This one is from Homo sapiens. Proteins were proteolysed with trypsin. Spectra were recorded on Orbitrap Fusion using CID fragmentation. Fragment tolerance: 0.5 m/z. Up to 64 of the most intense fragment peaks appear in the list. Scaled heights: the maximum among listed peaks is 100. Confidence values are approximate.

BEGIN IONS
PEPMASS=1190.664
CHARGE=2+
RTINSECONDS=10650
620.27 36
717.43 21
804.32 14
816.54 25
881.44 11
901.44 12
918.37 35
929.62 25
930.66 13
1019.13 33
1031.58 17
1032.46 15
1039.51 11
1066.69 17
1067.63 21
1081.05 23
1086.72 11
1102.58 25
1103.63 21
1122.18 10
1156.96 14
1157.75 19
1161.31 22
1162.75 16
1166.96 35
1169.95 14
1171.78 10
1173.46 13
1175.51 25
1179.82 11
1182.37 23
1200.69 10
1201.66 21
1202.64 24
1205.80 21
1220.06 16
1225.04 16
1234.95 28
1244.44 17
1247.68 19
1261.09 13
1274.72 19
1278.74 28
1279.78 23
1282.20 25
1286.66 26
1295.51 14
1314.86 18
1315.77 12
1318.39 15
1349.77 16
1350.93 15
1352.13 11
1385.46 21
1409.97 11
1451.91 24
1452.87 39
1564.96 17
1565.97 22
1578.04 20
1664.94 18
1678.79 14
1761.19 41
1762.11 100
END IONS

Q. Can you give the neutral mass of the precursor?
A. The m/z less the proton mass (1.00728), all multiplied by 2, is 2379.313 Da.

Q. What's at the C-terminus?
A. Arginine (R)

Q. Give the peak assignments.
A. 804.32 y8; 918.37 y9 +N; 1031.58 y10 +L; 1102.58 y11 +A; 1201.66 y12 +V; 1314.86 y13 +L; 1451.91 y14 +H; 1564.96 y15 +L; 816.54 b5; 929.62 b6 +L; 1066.69 b7 +H; 1179.82 b8 +L; 1278.74 b9 +V; 1349.77 b10 +A; 1162.75 b8-NH3; 620.27 y6 or b3; 717.43 y7 or b4; 901.44 y9-NH3 or a6; 1761.19 y17 or b14; 930.66 b6 13C; 1103.63 y11 13C; 1279.78 b9 13C; 1315.77 y13 13C; 1350.93 b10 13C

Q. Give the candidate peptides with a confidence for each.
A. (+229.16)-DFQPVLHLVALNSPLSGGMR [0.90]

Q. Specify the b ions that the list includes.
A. b5, b6, b7, b8, b9 and b10.